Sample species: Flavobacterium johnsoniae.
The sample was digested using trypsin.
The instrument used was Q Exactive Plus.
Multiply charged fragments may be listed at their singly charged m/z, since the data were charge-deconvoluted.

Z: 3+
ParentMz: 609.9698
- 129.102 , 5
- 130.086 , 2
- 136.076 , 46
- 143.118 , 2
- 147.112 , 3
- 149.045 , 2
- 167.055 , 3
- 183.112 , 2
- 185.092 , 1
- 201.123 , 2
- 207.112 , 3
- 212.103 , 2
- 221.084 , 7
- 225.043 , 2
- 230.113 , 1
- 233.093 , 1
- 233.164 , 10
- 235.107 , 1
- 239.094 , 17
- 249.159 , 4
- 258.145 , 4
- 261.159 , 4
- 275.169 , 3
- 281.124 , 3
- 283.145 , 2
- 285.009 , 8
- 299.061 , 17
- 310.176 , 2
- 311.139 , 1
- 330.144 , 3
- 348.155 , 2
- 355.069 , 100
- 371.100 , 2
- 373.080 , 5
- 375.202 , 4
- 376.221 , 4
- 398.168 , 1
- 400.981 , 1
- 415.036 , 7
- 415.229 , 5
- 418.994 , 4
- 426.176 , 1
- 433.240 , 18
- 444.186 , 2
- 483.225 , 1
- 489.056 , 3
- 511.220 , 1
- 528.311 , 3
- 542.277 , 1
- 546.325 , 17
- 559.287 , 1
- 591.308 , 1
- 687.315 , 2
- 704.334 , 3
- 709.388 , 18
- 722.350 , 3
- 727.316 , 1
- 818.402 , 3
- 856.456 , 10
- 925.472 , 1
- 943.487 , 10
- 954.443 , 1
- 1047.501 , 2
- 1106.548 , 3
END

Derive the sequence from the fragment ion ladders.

Neutral precursor mass: 1826.888 Da, from m/z 609.9698 at charge 3+.

The y ions, taken from the C-terminus, build up from water plus a proton (19.018):
y1 147.112: +128.094 = K
y2 275.169: +128.057 = Q
y3 376.221: +101.052 = T
y4 433.240: +57.019 = G
y5 546.325: +113.085 = L/I
y6 709.388: +163.063 = Y
y7 856.456: +147.068 = F
y8 943.487: +87.031 = S
y9 1106.548: +163.061 = Y
From the last y ion up to MH+: 721.35 = an open gap

For the b series, read from the N-terminus and start from a proton (1.007):
b2 261.159: +260.152 = a gap that may be F + L/I (this step gives no order)
b3 375.202: +114.043 = N
b5 559.287: +184.085 = a gap that may be P + S (this step gives no order)
b6 722.350: +163.063 = Y

What the steps support is {260.152}N{184.085}YYSFYLGTQK; they leave the rest open. Leu and Ile weigh the same, so both are written L.

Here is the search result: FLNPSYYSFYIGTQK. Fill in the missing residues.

FL accounts for the 260.152 gap (calc. 260.152).
PS accounts for the 184.085 gap (calc. 184.085).
Peptide mass: 1826.888 Da (calculated).

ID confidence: 99%
Annotation:
m/z 147.112: y1
m/z 275.169: y2
m/z 376.221: y3
m/z 433.240: y4
m/z 546.325: y5
m/z 709.388: y6
m/z 856.456: y7
m/z 943.487: y8
m/z 1106.548: y9
m/z 261.159: b2
m/z 375.202: b3
m/z 559.287: b5
m/z 722.350: b6
m/z 129.102: y1-18
m/z 130.086: y1-17
m/z 258.145: y2-17
m/z 415.229: y4-18
m/z 528.311: y5-18
m/z 925.472: y8-18
m/z 704.334: b6-18
m/z 954.443: b8-18
m/z 233.164: a2
m/z 185.092: PS internal
m/z 207.112: SF-28 internal
m/z 212.103: NP internal
m/z 230.113: TQ internal
m/z 235.107: SF internal
m/z 283.145: FY-28 internal
m/z 311.139: FY internal
m/z 330.144: PSY-18 internal
m/z 348.155: PSY internal
m/z 398.168: YSF internal
m/z 511.220: PSYY internal
m/z 136.076: imm. Y